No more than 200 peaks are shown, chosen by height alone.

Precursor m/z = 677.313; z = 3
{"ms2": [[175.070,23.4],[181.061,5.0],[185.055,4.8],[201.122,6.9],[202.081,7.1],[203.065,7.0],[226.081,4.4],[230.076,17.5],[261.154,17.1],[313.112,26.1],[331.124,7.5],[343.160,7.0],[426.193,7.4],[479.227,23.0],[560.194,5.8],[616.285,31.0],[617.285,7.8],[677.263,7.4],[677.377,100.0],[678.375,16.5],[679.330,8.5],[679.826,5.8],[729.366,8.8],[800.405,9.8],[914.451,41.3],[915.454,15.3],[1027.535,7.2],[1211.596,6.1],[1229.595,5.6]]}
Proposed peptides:
1) DSQNDIESNINAIHSMNK (prob. 99%)
Modifications: none
Calculated monoisotopic mass: 2028.9171 Da
Matched intensity: 64%
Backbone bonds with an ion: 11 of 17
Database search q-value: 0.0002
Order taken from the database: D1-S2, N4-D5, E7-N9, S15-M16, N17-K18
Marked peaks:
- 175.070: a2
- 185.055: b2-H2O
- 202.081: SN internal
- 203.065: b2
- 230.076: ND internal
- 261.154: y2
- 313.112: b3-H2O
- 331.124: b3
- 343.160: NDI internal
- 479.227: y4
- 560.194: b5
- 616.285: y5
- 617.285: y5 13C
- 679.330: y12^2
- 679.826: y12^2 13C
- 729.366: y6
- 800.405: y7
- 914.451: y8
- 915.454: y8 13C
- 1027.535: y9

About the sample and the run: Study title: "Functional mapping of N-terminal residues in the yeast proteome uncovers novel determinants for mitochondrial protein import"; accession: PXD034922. organism=Saccharomyces cerevisiae. The study tests whether N-terminal acetyltransferases NatA, NatB and NatC bind translating ribosomes that make specific sets of proteins, especially mitochondrial precursors for NatC. Protein A-tagged catalytic subunits (Ard1p, Nat3p, Mak3p) were immunoprecipitated by selective translating ribosome affinity purification, with an untagged strain as control. Co-purified proteins were identified by label-free LC-MS/MS in two independent experiments. Conditions of this sample: strain: BY4741; material: cells; genotype: MAK3-protein A tagged; treatment: bait Mak3p (NatC); extract: IgG affinity purification of translating ribosomes (sel-TRAP). The proteins were cleaved with trypsin. Instrument = Q Exactive; fragmentation = HCD.